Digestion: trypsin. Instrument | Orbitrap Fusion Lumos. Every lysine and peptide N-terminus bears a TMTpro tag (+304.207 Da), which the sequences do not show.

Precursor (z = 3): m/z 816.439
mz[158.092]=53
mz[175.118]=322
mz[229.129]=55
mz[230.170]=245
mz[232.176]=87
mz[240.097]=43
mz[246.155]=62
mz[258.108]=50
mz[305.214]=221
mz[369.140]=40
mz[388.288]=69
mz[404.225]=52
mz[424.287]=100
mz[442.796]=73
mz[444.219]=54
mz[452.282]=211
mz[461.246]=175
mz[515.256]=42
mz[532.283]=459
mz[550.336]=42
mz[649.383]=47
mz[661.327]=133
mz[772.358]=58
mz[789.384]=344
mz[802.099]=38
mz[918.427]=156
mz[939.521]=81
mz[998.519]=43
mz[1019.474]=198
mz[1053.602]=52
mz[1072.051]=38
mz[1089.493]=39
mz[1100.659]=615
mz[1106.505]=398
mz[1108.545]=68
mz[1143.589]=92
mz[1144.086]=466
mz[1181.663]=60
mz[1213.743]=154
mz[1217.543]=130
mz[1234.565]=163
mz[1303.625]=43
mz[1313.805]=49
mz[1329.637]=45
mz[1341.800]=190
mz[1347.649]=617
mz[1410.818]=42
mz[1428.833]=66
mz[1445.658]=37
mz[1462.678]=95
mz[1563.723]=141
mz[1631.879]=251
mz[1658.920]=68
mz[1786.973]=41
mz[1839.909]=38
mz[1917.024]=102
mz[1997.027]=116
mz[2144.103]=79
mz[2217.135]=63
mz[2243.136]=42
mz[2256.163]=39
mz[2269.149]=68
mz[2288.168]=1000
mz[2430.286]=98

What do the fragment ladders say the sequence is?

The precursor at m/z 816.439, charge 3+, has a neutral mass of 2446.295 Da.

y series from the C-terminal end, starting value H2O + H+ (19.018):
y1 175.118: +156.100 = R
y2 246.155: +71.037 = A
y4 404.225: +158.070 = tentatively A + S, or G + T, order unknown
y5 461.246: +57.021 = G
y6 532.283: +71.037 = A
y7 661.327: +129.044 = E
y8 789.384: +128.057 = Q
y9 918.427: +129.043 = E
y10 1019.474: +101.047 = T
y11 1106.505: +87.031 = S
y12 1234.565: +128.060 = Q
y13 1347.649: +113.084 = L/I
y14 1462.678: +115.029 = D
y15 1563.723: +101.045 = T
MH+ - last y ion: 883.58 = tentatively F + K(+304.21), after taking off the terminal +304.21, order unknown

b ladder from the N-terminus, baseline proton = 1.007:
b1 452.282: +451.275 = F with the terminal +304.21
b 1100.659: +648.377 = an unread stretch
b 1213.743: +113.084 = L/I
b 1341.800: +128.057 = Q
b 1428.833: +87.033 = S
b 1658.920: +230.087 = tentatively E + T, order unknown
b 1786.973: +128.053 = Q

Between the cleavages of b 452.282 and y 1563.723, by the precursor mass: 432.30 = K(+304.21)

So far the sequence reads FKTDLQSTEQEAG[158.070]AR, with masses in place of the unread parts. Leu and Ile weigh the same, so both are written L.

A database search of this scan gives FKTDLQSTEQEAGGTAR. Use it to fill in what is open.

- GT: calculated 158.069, observed 158.070
Calculated mass 2446.295 Da; observed 2446.295 Da.

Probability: 0.99
Annotation:
* 158.092 = y1-NH3
* 175.118 = y1
* 229.129 = y2-NH3
* 240.097 = int EQ-H2O
* 246.155 = y2
* 258.108 = int EQ
* 305.214 = intact tag
* 404.225 = y4
* 424.287 = a1
* 442.796 = b2++
* 444.219 = y5-NH3
* 452.282 = b1
* 461.246 = y5
* 515.256 = y6-NH3
* 532.283 = y6
* 649.383 = int KTD
* 661.327 = y7
* 772.358 = y8-NH3
* 789.384 = y8
* 918.427 = y9
* 998.519 = y16++
* 1019.474 = y10
* 1100.659 = b4
* 1106.505 = y11
* 1213.743 = b5
* 1217.543 = y12-NH3
* 1234.565 = y12
* 1313.805 = a6
* 1329.637 = y13-H2O
* 1341.800 = b6
* 1347.649 = y13
* 1410.818 = b7-H2O
* 1428.833 = b7
* 1445.658 = y14-NH3
* 1462.678 = y14
* 1563.723 = y15
* 1658.920 = b9
* 1786.973 = b10
* 2256.163 = b16-NH3